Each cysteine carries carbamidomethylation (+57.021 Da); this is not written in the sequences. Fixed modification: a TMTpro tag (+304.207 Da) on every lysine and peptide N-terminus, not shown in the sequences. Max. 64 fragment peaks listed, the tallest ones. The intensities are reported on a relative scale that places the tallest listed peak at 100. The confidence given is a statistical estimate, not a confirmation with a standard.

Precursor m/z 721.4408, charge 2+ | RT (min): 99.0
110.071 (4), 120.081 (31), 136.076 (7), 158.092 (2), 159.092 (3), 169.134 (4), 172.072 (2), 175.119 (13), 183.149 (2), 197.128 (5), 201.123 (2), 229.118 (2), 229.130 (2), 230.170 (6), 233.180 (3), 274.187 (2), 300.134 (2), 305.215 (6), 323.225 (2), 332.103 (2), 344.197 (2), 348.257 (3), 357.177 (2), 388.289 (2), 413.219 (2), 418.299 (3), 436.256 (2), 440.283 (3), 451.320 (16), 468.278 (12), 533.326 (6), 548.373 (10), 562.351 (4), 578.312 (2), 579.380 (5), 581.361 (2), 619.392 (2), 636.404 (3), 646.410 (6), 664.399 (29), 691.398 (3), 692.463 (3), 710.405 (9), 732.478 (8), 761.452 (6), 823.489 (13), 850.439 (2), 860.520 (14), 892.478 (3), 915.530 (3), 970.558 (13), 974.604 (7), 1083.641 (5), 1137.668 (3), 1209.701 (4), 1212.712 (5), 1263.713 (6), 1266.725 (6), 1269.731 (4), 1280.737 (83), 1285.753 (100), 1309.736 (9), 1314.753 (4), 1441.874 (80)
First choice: YLELFLLAR (confidence 0.99)
Elemental formula: C64[13C]7H113N13[15N]2O16
Theoretical neutral mass: 1440.8665 Da
Precursor mass error: +0.4 ppm
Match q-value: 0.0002
Taxon: Rattus norvegicus
Matched peaks:
110.071 4 ?
120.081 31 imm F
136.076 7 imm Y
158.092 2 y1-NH3
159.092 3 ?
169.134 4 ?
172.072 2 ?
175.119 13 y1
183.149 2 ?
197.128 5 ?
201.123 2 ?
229.118 2 ?
229.130 2 y2-NH3
230.170 6 ?
233.180 3 ?
274.187 2 ?
300.134 2 ?
305.215 6 cleaved tag
323.225 2 ?
332.103 2 ?
344.197 2 ?
348.257 3 ?
357.177 2 ?
388.289 2 ?
413.219 2 ?
418.299 3 ?
436.256 2 ?
440.283 3 a1
451.320 16 ?
468.278 12 b1
533.326 6 ?
548.373 10 ?
562.351 4 ?
578.312 2 ?
579.380 5 ?
581.361 2 b2
619.392 2 y5
636.404 3 ?
646.410 6 ?
664.399 29 ?
691.398 3 ?
692.463 3 ?
710.405 9 b3
732.478 8 y6
761.452 6 ?
823.489 13 b4
850.439 2 ?
860.520 14 ?
892.478 3 ?
915.530 3 ?
970.558 13 b5
974.604 7 y8
1083.641 5 b6
1137.668 3 ?
1209.701 4 ?
1212.712 5 ?
1263.713 6 ?
1266.725 6 ?
1269.731 4 ?
1280.737 83 ?
1285.753 100 ?
1309.736 9 ?
1314.753 4 ?
1441.874 80 parent

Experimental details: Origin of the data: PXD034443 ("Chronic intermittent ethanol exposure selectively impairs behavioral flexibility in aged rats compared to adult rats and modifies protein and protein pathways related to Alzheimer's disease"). The biological material was derived from Rattus norvegicus. The sample: material: hippocampus; time: young adult (8 weeks old at start); tmt mix: ethanol gavage and water gavage rats; fraction: 22. The proteins underwent trypsin digestion. Analysis was carried out on Q Exactive HF.